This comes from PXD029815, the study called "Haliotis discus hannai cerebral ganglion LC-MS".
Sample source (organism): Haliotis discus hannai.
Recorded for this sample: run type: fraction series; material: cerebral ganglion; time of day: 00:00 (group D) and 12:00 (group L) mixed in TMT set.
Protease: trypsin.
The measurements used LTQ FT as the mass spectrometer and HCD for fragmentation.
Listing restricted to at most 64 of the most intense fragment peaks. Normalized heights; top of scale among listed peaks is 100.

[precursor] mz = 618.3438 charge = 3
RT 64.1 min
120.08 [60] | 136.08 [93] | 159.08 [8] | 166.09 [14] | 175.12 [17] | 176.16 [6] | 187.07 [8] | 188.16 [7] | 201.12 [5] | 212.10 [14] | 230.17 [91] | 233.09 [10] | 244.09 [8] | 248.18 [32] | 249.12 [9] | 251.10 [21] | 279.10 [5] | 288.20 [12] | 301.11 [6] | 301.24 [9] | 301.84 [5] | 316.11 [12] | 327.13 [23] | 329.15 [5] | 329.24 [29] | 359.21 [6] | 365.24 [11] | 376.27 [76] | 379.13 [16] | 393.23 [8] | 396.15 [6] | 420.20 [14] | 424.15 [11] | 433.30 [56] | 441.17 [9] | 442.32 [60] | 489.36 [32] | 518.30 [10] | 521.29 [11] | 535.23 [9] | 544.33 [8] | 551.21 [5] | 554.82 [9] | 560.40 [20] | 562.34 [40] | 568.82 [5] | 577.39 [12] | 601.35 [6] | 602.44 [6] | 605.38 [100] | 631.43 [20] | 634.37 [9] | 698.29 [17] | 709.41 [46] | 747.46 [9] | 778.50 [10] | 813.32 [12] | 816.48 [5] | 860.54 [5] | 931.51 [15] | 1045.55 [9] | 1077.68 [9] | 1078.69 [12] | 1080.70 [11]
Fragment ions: y1+ 376.27, y2+ 433.30, y3+ 562.34, y4+ 709.41, b1+ 329.24, b2+ 442.32, b3+ 605.38, b5+ 816.48, b6+ 931.51, b7+ 1045.55, y3-H2O+ 544.33, a1+ 301.24, a3+ 577.39, EG-CO internal 159.08, EG internal 187.07, PN internal 212.10, PND internal 327.13, DNV internal 329.15, PNDN internal 441.17, immonium F 120.08, immonium Y 136.08, tag ion 230.17
ID: (+229.16)-VLYPNDNVFEGK(+229.16)
Probability correct: 99%
Molecular formula: C80[13C]8H135N17[15N]2O24 | Calculated mass: 1852.0136 Da | Share of listed intensity explained: 62% | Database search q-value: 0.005 | From protein: Alpha-1,4 glucan phosphorylase (Pyg, A0A4P2VS78) | Position in protein: 280-291 | Stretches of unproven order: P4-N5